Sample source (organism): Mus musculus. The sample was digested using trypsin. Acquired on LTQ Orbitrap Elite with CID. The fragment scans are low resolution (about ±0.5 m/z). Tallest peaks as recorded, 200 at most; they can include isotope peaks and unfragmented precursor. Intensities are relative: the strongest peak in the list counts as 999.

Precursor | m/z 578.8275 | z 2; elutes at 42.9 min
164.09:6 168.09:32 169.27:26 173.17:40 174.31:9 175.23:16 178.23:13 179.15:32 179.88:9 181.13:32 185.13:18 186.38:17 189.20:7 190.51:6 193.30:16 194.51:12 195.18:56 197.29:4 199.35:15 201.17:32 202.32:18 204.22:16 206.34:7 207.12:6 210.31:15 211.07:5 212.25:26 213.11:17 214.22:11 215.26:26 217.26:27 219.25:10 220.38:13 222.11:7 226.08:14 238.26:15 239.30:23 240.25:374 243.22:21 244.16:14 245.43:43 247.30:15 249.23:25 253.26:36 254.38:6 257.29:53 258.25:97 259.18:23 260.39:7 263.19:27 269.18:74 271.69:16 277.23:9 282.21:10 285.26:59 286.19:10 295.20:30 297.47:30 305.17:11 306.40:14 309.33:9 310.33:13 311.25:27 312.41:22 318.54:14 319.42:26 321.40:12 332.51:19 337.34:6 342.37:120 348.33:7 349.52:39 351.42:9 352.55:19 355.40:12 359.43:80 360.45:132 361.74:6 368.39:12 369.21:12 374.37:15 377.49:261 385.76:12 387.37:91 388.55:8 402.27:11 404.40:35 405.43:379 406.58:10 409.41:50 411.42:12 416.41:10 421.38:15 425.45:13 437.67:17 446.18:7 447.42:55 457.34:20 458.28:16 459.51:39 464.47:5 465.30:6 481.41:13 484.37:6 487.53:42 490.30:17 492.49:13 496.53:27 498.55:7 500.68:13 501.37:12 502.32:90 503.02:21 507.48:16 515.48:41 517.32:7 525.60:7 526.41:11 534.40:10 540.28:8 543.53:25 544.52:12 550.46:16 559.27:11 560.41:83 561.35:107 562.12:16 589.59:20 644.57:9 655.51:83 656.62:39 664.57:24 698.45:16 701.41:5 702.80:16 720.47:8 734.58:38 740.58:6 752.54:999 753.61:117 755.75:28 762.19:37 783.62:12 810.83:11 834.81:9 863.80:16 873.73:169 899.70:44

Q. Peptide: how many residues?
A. It has 11 residues.

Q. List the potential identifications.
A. GTVFPPGVNLR
Probability correct: 95%

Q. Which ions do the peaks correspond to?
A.
- 655.51: y(6)
- 752.54: y(7) +P
- 899.70: y(8) +F
- 258.25: b(3) +GTV
- 405.43: b(4) +F
- 502.32: b(5) +P
- 240.25: b(3)-H2O
- 387.37: b(4)-H2O
- 388.55: b(4)-H2O iso1
- 406.58: b(4) iso1
- 656.62: y(6) iso1
- 753.61: y(7) iso1

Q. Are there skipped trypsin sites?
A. None present.

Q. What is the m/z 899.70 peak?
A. Ion: y(8). m/z: 899.70. Corresponds to the last 8 residues (FPPGVNLR), charge 1+.

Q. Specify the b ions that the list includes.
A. b3, b4 and b5.